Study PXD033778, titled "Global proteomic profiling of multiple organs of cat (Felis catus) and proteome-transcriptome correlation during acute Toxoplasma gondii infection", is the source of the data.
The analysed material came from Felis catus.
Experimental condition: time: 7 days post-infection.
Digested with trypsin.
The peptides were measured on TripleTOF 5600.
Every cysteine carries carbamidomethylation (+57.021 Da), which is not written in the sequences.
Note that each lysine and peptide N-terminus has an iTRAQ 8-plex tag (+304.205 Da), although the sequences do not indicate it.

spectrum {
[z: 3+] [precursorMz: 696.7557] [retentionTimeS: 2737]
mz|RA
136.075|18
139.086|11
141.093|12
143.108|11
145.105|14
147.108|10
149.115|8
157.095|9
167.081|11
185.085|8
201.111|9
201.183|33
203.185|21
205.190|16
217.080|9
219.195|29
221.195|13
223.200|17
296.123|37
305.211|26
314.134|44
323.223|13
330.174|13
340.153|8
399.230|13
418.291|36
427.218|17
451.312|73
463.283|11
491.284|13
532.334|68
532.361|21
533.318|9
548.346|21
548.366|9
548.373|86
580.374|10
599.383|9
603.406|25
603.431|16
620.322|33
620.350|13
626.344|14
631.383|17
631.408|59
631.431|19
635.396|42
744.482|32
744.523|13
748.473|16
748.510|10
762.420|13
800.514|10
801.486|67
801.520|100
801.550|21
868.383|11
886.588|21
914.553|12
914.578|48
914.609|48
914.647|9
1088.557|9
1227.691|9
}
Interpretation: LNVIGIPSEIISPK (fairly confident)
Mods: only the fixed ones; Theoretical neutral mass: 2087.2816 Da; Share of listed intensity explained: 50%; Bond coverage: 11 of 13; Precursor neutral mass: 2087.245 Da; Order not shown by the fragments: P7-E9
Fragment ions: internal PSE-H2O at 296.123; tag ion at 305.211; internal PSE at 314.134; b1 at 418.291; internal IPSE at 427.218; y1 at 451.312; b2 at 532.334; y2 at 548.373; a3 at 603.406; b3 at 631.408; y3 at 635.396; b4 at 744.482; y4 at 748.473; b5 at 801.520; a6 at 886.588; b6 at 914.609; b9 at 1227.691